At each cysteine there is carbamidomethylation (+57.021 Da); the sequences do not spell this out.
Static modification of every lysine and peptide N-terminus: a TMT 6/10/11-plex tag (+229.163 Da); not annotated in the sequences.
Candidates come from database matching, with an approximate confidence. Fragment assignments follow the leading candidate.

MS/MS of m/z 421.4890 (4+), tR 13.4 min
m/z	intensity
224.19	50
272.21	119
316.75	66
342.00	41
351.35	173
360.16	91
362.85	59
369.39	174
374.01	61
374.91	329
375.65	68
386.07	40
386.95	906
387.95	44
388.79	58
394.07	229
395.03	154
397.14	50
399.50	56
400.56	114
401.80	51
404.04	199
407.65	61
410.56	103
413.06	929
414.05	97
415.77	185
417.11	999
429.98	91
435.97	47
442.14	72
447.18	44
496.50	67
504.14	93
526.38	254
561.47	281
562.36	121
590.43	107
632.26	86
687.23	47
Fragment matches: {"224.19": "y4(2+)", "272.21": "y6-18(2+)", "316.75": "y7(2+)", "360.16": "y3", "362.85": "b2(2+)", "374.91": "b6(3+)", "394.07": "b7(3+)", "413.06": "b8(3+) or b3(2+)", "417.11": "p-18(4+)", "429.98": "y9(2+)", "447.18": "y4", "504.14": "y5", "526.38": "b5(2+)", "590.43": "b7(2+)", "632.26": "y7"}
Likeliest peptide: KHTPEAGGSGQR (99%)
Elemental formula: C65[13C]8H121N21[15N]2O22 | Monoisotopic mass: 1681.9266 Da | Matched intensity: 52% | Cleavages seen: 7 of 11 | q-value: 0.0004 | From protein: A-kinase anchor protein 5 (Akap5, D3YVF0) | Residues: 60-71 | Measured neutral mass: 1681.927 Da

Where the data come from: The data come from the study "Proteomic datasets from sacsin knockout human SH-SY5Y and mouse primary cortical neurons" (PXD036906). Sample species: Mus musculus. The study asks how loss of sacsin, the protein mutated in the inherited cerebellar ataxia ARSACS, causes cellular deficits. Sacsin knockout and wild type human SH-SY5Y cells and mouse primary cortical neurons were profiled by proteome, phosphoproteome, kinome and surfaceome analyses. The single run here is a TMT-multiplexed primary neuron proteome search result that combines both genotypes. Digestion of the proteins employed trypsin. Fragmentation used: CID. Fragment masses are of low resolution, good to about 0.5 m/z.